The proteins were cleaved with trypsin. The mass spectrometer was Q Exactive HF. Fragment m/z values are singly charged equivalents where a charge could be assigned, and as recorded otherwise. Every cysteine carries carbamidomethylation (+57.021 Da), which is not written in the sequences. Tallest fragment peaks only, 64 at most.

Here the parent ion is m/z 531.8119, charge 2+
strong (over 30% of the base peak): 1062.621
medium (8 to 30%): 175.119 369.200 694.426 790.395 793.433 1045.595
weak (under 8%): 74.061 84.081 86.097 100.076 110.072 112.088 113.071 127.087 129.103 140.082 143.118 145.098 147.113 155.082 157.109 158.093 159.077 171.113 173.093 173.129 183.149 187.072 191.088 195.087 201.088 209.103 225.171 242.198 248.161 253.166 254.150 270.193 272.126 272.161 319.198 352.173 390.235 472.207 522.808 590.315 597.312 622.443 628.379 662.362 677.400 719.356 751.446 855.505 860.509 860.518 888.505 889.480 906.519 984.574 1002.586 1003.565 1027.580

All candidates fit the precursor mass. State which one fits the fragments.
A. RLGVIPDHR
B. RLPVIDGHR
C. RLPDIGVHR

B: RLPVIDGHR. Looking at matched b and y ions, we get 6 for A, 9 for B and 6 for C.

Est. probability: 99%
Annotated peaks:
* 175.12 = y1 +R
* 369.20 = y3 +GH
* 597.31 = y5 +ID
* 793.43 = y7 +PV
* 906.52 = y8 +L
* 270.19 = b2 +RL
* 694.43 = b6
* 751.45 = b7 +G
* 888.51 = b8 +H
* 157.11 = y1-H2O
* 158.09 = y1-NH3
* 352.17 = y3-NH3
* 253.17 = b2-NH3
* 677.40 = b6-NH3
* 242.20 = a2
* 860.51 = a8
* 522.81 = precursor-H2O(2+)
* 1062.62 = precursor
* 86.10 = Imm-L/I
* 110.07 = Imm-H
* 112.09 = Imm-R-NH3